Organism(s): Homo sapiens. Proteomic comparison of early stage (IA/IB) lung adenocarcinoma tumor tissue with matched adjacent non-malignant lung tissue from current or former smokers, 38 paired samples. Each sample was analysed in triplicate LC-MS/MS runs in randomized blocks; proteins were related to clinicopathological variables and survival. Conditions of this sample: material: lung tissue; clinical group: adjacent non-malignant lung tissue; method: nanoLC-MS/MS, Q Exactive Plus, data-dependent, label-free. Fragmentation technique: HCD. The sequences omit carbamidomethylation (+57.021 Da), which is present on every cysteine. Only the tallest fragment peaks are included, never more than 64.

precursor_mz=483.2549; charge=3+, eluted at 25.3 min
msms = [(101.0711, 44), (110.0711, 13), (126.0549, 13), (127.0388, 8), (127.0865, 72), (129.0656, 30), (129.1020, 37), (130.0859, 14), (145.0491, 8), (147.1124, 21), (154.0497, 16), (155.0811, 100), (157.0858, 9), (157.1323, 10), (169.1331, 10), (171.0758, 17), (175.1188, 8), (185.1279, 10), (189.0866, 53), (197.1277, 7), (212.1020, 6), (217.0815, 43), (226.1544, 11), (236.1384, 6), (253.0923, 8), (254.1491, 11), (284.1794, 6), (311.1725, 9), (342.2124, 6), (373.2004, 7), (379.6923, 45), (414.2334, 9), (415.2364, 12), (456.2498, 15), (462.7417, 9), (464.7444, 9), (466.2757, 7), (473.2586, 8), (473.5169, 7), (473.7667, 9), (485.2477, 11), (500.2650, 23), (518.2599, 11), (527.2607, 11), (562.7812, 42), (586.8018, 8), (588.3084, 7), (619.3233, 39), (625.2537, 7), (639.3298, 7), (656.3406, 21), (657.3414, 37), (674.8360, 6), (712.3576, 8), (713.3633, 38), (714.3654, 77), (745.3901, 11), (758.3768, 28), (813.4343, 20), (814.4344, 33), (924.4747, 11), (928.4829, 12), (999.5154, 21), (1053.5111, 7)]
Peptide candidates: {"[Gln->pyro-Glu]-QVLAEPIGCRGHK": "90%"}
PTMs: cyclisation to pyroglutamate on the N-terminus
Calculated mass: 1446.7402 Da
Mass error: +1.9 ppm
Matched intensity: 21%
Residues whose order the peaks leave open: Q1-V2, P6-H12
Fragment assignments: 147.1124 [y1]; 924.4747 [y8]; 462.7417 [y8(2+)]; 1053.5111 [y9]; 527.2607 [y9(2+)]; 562.7812 [y10(2+)]; 619.3233 [y11(2+)]; 129.1020 [y1-18]; 130.0859 [y1-17]; 518.2599 [y9-18(2+)]; 101.0711 [Q immonium]; 110.0711 [H immonium]